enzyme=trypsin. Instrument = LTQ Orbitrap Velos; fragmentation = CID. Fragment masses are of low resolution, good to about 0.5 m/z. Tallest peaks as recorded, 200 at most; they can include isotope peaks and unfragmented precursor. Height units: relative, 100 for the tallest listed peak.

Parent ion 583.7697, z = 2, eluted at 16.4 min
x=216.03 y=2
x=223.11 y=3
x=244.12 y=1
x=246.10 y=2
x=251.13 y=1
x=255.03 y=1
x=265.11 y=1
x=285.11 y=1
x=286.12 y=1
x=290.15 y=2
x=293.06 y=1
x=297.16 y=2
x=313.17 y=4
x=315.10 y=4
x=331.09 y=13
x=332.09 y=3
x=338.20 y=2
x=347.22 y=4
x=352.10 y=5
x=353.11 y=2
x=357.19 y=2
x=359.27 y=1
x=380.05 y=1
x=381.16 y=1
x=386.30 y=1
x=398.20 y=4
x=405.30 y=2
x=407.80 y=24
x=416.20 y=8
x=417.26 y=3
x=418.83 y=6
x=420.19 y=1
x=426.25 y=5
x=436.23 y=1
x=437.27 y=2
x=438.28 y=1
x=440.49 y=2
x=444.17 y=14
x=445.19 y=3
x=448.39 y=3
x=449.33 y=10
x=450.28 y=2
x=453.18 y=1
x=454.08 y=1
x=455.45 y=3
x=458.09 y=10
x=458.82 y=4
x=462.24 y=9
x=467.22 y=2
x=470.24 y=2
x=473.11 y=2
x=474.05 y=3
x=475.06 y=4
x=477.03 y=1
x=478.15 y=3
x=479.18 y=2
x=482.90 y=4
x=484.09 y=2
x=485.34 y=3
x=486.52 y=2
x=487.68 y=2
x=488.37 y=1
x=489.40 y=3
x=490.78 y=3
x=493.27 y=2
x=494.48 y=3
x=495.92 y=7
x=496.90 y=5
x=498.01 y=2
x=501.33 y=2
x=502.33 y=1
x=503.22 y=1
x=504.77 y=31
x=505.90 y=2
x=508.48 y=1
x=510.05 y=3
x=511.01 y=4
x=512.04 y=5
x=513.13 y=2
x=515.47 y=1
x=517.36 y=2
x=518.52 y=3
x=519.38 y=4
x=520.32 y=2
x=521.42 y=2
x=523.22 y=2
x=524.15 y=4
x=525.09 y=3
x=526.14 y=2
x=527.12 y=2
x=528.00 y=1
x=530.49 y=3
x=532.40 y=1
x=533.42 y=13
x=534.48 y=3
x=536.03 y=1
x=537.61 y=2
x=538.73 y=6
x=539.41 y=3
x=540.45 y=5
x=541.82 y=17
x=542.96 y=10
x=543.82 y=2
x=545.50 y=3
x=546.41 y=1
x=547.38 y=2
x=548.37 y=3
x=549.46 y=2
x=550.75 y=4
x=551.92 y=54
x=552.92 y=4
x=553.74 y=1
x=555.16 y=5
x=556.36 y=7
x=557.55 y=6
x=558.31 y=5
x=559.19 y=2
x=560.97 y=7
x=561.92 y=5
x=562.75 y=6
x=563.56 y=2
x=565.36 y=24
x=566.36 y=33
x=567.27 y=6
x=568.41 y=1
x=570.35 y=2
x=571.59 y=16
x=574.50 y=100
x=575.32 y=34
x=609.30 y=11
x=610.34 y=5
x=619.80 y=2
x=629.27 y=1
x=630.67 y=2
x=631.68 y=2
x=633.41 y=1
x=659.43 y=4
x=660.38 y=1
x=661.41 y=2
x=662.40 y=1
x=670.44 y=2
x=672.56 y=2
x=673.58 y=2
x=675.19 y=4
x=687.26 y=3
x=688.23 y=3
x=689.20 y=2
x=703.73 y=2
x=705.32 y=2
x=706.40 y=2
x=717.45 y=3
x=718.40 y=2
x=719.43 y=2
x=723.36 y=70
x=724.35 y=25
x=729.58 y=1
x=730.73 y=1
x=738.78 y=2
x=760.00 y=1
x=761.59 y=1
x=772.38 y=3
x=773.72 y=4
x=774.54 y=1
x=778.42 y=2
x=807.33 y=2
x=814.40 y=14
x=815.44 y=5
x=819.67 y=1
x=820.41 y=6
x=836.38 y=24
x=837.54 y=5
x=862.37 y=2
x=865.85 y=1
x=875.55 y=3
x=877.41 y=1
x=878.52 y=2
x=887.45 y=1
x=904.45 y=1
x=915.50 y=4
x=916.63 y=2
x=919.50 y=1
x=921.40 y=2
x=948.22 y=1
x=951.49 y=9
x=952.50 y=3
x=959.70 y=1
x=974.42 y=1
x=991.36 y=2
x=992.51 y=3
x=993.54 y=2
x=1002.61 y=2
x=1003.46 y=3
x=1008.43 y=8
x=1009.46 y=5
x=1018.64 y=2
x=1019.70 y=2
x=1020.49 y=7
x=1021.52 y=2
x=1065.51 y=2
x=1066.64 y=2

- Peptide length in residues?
  Number of residues: 11.

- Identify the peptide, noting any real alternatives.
  TGGDINM[Oxidation]DTVK
Reliability: near certain, 99%
Could also be: none in contention

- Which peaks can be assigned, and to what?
  - 574.50: parent-H2O²⁺
- 723.36: y6
- 504.77: y9²⁺
- 724.35: y6+i
- 836.38: y7
- 444.17: b5
- 533.42: y10²⁺
- 331.09: b4
- 609.30: y5
- 951.49: y8
- 462.24: y4
- 1008.43: y9
- 1020.49: b10
- 837.54: y7+i
- 426.25: b5-H2O
- 1009.46: y9+i
- 610.34: y5+i
- 313.17: b4-H2O
- 347.22: y3
- 687.26: b7-H2O
- 952.50: y8+i
- 246.10: y2
- 1021.52: b10+i

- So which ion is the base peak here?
  At m/z 574.50: parent-H2O²⁺, corresponding to the whole peptide after loss of water.

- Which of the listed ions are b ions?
  b4, b5 and b10.

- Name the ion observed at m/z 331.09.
  m/z 331.09 is b4: the first 4 residues (TGGD), charge 1+.

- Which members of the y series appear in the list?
  y2, y3, y4, y5, y6, y7, y8, y9 and y10.